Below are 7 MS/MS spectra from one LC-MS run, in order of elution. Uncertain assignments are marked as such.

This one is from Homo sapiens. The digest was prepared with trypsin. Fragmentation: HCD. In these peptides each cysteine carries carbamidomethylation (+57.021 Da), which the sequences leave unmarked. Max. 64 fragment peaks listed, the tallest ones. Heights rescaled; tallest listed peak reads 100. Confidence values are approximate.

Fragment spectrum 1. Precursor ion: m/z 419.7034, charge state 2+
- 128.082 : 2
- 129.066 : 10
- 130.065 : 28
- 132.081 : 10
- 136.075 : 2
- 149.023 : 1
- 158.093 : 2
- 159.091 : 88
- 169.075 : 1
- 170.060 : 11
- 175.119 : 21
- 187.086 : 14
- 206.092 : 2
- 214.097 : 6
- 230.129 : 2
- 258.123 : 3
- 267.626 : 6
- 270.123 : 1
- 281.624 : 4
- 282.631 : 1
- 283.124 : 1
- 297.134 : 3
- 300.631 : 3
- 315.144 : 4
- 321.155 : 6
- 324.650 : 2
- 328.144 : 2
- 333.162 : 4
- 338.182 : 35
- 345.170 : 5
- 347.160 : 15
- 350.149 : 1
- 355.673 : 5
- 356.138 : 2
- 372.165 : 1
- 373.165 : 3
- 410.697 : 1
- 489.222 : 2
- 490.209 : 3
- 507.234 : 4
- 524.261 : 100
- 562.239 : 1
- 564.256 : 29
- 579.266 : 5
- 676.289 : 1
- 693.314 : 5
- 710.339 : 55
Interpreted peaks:
m/z 129.066: b2
m/z 136.075: Imm-Y
m/z 158.093: y1-17
m/z 159.091: Imm-W
m/z 175.119: y1
m/z 230.129: AW-28 internal
m/z 258.123: AW internal
m/z 297.134: b3-18
m/z 315.144: b3
m/z 321.155: y2-17
m/z 338.182: y2
m/z 345.170: WW-28 internal
m/z 347.160: y4-17^2
m/z 350.149: WY internal
m/z 355.673: y4^2
m/z 373.165: WW internal
m/z 410.697: prec-18^2
m/z 507.234: y3-17
m/z 524.261: y3
m/z 693.314: y4-17
m/z 710.339: y4
Leading candidate: GAWWYR (confidence 0.90)

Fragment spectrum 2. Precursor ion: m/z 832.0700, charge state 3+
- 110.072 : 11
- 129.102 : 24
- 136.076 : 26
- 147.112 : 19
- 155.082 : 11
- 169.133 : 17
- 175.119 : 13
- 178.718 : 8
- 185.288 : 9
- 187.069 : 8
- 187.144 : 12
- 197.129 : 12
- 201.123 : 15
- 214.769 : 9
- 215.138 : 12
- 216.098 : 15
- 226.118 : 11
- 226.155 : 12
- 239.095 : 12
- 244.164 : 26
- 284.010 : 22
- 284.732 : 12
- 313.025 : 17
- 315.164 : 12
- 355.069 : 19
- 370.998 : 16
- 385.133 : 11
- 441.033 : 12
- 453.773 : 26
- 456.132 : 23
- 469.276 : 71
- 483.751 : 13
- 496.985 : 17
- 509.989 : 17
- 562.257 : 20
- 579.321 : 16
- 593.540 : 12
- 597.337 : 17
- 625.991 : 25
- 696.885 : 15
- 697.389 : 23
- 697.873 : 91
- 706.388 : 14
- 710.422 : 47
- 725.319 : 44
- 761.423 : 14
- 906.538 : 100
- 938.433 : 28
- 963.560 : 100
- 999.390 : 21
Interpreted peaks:
m/z 129.102: y1-18
m/z 147.112: y1
m/z 226.155: y2-18
m/z 244.164: y2
m/z 315.164: VSQ internal
m/z 453.773: y8^2
m/z 456.132: b4-18
m/z 469.276: y4
m/z 597.337: y5
m/z 710.422: y6
m/z 906.538: y8
m/z 963.560: y9
m/z 999.390: b9-18
Leading candidate: EDNDLDSQ(+0.98)VSQEGLGPVLQPQPK (confidence 0.55) / EDNDLDSQVSQ(+0.98)EGLGPVLQPQPK (confidence 0.20) / EDN(+0.98)DLDSQVSQEGLGPVLQPQPK (confidence 0.10) / EDNDLDSQVSQEGLGPVLQPQPK isolated at M+1 (confidence 0.05)
Taxon: Homo sapiens

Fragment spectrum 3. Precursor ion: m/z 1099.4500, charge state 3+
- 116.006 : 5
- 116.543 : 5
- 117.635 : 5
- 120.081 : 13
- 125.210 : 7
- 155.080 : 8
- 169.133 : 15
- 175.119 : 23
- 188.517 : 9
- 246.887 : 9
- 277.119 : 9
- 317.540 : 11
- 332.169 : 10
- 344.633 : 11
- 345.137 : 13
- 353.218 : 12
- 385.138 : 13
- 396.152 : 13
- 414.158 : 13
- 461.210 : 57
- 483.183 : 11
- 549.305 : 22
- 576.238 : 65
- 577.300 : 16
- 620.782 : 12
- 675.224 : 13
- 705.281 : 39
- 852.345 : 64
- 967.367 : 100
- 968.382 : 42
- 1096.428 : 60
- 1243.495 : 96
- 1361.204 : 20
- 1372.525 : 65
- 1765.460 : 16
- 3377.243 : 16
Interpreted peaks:
m/z 120.081: Imm-F
m/z 155.080: GP internal
m/z 175.119: y1
m/z 277.119: EF internal
m/z 344.633: y6-17^2
m/z 345.137: b4-18
m/z 461.210: y4
m/z 576.238: y5
m/z 705.281: y6
m/z 852.345: y7
m/z 967.367: y8
m/z 1096.428: y9
m/z 1243.495: y10
m/z 1372.525: y11
Leading candidate: SSTSSSSSDNQGPSVEGTDLEFEDFEDNGDR isolated at M+1 (confidence 0.90)
Taxon: Homo sapiens

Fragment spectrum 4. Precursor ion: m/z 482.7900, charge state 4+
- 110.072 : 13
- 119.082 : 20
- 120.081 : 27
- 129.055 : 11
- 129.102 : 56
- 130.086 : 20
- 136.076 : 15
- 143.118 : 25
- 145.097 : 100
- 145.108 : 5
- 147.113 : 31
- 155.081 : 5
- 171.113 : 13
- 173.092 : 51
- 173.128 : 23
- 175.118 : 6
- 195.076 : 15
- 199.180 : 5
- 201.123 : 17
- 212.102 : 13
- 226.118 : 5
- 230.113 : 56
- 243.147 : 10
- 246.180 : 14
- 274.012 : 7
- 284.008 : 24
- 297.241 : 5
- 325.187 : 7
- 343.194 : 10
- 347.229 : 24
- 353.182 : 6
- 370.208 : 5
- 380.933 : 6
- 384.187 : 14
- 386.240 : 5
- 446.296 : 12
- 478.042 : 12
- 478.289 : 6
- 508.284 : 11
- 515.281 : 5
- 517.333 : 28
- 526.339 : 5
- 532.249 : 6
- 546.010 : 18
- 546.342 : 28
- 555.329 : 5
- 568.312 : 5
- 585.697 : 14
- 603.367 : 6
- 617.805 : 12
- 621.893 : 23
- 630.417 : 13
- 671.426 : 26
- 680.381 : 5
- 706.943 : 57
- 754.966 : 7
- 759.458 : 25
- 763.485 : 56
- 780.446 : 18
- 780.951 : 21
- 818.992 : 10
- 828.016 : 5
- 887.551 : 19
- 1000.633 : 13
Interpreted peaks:
m/z 129.102: y1-18
m/z 130.086: y1-17
m/z 143.118: AV-28 internal
m/z 145.097: a2
m/z 147.113: y1
m/z 155.081: b2-18
m/z 171.113: AV internal
m/z 173.092: b2
m/z 173.128: VT-28 internal
m/z 201.123: VT internal
m/z 212.102: TQ-18 internal
m/z 230.113: TQ internal
m/z 243.147: NK internal
m/z 246.180: y2
m/z 325.187: TQL-18 internal
m/z 343.194: TQL internal
m/z 347.229: y3
m/z 384.187: b4-18
m/z 446.296: y4
m/z 478.042: prec-18^4
m/z 478.289: prec-17^4
m/z 515.281: b5
m/z 517.333: y5
m/z 568.312: b6-18
m/z 585.697: y16^3
m/z 621.893: y11^2
m/z 630.417: y6
m/z 671.426: y12^2
m/z 706.943: y13^2
m/z 754.966: y14-17^2
m/z 759.458: y7
m/z 763.485: y14^2
m/z 887.551: y8
m/z 1000.633: y9
Leading candidate: TATQLAVNKIKEIAVTVK isolated at M+1 (confidence 0.90)
Taxon: Homo sapiens

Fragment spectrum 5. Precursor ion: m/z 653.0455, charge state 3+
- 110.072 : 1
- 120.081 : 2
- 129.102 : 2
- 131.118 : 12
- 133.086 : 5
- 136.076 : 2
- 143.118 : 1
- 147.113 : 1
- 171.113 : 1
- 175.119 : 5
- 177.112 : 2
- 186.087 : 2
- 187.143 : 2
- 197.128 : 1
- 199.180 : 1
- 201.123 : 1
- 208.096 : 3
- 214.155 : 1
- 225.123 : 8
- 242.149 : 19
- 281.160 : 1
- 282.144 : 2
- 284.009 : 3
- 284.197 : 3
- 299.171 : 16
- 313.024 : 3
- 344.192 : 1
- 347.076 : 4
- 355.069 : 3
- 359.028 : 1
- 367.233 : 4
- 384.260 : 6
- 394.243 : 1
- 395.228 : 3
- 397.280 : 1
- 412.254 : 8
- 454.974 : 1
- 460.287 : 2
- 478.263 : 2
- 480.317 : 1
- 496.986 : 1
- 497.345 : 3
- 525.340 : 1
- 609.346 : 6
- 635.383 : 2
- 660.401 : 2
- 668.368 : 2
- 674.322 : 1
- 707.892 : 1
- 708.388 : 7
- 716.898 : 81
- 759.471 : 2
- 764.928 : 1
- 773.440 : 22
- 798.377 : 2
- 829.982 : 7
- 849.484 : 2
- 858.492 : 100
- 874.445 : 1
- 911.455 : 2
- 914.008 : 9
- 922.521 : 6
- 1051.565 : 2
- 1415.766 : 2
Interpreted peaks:
m/z 136.076: Imm-Y
m/z 143.118: GL-28 internal
m/z 171.113: GL internal
m/z 175.119: y1
m/z 186.087: QG internal
m/z 201.123: VT internal
m/z 214.155: a2
m/z 225.123: b2-17
m/z 242.149: b2
m/z 281.160: b3-18
m/z 282.144: b3-17
m/z 284.197: GLI internal
m/z 299.171: b3
m/z 344.192: y3-17
m/z 384.260: a4
m/z 394.243: b4-18
m/z 395.228: b4-17
m/z 412.254: b4
m/z 460.287: y4
m/z 497.345: a5
m/z 525.340: b5
m/z 660.401: y6
m/z 668.368: y12^2
m/z 674.322: PGARYE internal
m/z 707.892: y13-18^2
m/z 708.388: y13-17^2
m/z 716.898: y13^2
m/z 759.471: y7
m/z 764.928: y14-17^2
m/z 773.440: y14^2
m/z 829.982: y15^2
m/z 849.484: y16-18^2
m/z 858.492: y16^2
m/z 914.008: y17-17^2
m/z 922.521: y17^2
m/z 1415.766: y13-17
Leading candidate: LQGLIPGARYEVTVVSVR (confidence 0.99)
Taxon: Homo sapiens

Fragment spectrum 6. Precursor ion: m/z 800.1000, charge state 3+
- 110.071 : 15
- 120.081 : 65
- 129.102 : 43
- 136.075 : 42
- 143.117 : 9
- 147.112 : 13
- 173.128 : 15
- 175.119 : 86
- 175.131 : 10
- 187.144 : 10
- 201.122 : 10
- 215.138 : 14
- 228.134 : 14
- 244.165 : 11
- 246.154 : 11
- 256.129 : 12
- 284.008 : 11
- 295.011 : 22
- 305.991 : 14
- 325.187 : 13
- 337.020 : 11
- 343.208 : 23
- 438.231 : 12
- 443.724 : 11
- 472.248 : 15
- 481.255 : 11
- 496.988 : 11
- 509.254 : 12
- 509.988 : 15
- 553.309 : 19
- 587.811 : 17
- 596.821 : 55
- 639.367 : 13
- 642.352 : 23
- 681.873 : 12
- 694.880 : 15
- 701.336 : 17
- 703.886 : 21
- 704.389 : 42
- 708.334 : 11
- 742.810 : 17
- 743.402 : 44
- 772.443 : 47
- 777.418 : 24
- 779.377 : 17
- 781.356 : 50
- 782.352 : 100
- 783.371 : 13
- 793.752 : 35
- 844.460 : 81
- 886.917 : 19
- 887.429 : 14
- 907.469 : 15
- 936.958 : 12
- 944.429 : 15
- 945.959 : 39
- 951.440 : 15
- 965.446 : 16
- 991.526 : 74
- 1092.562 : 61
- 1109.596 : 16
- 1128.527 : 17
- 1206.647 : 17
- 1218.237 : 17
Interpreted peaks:
m/z 120.081: Imm-F
m/z 175.119: y1
m/z 256.129: SPA internal
m/z 325.187: PNL internal
m/z 343.208: y3
m/z 472.248: y4
m/z 642.352: y6
m/z 704.389: b14^2
m/z 743.402: y7
m/z 844.460: y8
m/z 907.469: b18^2
m/z 991.526: y9
m/z 1092.562: y10
Leading candidate: (+42.01)-GLRGPNLTSPASITFTTGLEAPR (confidence 0.90)
Taxon: Homo sapiens

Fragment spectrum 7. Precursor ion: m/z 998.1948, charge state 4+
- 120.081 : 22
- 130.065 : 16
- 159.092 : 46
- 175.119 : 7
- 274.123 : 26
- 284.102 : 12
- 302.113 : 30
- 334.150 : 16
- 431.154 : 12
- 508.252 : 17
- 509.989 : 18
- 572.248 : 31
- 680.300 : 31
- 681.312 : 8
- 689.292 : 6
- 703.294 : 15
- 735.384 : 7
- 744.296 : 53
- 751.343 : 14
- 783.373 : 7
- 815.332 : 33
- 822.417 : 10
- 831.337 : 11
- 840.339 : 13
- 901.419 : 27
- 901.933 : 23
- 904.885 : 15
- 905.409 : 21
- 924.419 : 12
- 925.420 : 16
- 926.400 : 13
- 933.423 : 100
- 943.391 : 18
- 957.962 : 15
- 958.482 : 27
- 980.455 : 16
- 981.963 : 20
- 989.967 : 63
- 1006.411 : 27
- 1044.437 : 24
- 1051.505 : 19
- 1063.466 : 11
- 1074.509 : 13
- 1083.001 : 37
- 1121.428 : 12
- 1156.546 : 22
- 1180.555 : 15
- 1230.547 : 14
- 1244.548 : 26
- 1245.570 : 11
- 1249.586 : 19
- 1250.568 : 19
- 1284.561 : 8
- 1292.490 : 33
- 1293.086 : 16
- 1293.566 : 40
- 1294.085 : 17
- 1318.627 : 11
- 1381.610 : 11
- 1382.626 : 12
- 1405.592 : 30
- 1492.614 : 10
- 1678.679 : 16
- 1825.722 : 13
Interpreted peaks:
m/z 120.081: Imm-F
m/z 159.092: Imm-W
m/z 175.119: y1
m/z 284.102: b2-18
m/z 302.113: b2
m/z 431.154: b3
m/z 508.252: y4-64
m/z 572.248: y4
m/z 680.300: y6-64
m/z 703.294: b12^2
m/z 744.296: y6
m/z 783.373: y14^2
m/z 815.332: y7
m/z 831.337: b15-17^2
m/z 901.419: y17-64^2
m/z 924.419: y17-18^2
m/z 933.423: y17^2
m/z 943.391: y8
m/z 957.962: y18-64^2
m/z 989.967: y18^2
m/z 1006.411: b17^2
m/z 1044.437: y9
m/z 1083.001: y19^2
m/z 1121.428: b9
m/z 1156.546: y20^2
m/z 1180.555: y11-64
m/z 1244.548: y11
m/z 1249.586: y22^2
m/z 1284.561: y23-17^2
m/z 1292.490: b11
m/z 1293.086: y23^2
m/z 1381.610: y12
m/z 1382.626: y12+i
m/z 1405.592: b12
m/z 1492.614: b13
m/z 1678.679: b15
m/z 1825.722: b16
Leading candidate: DWEDYAHGFGNISGEFWLGNEALHSLTQAGDYSM(+15.99)R (confidence 0.99)
Taxon: Homo sapiens